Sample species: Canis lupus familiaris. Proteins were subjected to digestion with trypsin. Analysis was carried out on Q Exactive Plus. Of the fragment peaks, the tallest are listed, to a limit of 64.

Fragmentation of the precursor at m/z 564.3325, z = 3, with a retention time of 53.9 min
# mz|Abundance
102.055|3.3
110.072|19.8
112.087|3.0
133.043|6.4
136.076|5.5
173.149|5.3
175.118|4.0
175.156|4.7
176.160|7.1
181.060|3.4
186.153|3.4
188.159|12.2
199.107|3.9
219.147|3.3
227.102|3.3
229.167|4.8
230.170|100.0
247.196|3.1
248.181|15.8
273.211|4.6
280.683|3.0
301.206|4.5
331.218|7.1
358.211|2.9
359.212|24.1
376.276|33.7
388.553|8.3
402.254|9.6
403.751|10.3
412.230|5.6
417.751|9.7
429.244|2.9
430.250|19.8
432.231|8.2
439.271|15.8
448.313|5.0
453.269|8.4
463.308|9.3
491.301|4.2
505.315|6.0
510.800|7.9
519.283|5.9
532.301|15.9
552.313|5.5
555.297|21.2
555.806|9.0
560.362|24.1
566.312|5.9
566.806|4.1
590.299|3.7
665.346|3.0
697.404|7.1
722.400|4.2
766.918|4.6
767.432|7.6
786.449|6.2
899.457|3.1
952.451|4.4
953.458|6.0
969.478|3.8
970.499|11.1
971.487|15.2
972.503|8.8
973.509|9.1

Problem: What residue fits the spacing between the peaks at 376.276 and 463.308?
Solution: Gap 87.032: serine (S), residue mass 87.032.

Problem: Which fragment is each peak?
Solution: immonium E (102.055); immonium C(cam) (133.043); intact tag (230.170); y3++ (280.683); y1 (376.276); b3++ (417.751); y6++ (429.244); b4++ (453.269); y2 (463.308); y3 (560.362); b6++ (566.312); y5 (786.449)

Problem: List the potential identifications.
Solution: [TMT6plex]-K[TMT6plex]C[Carbamidomethyl]SAPEPSK[TMT6plex]
Match confidence: 0.99

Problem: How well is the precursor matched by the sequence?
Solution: theoretical_mz=564.3304; error=+3.8 ppm.

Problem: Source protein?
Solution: Complement factor properdin (A0A8C0T237), residues 248 to 256 (shared; other genes: 1).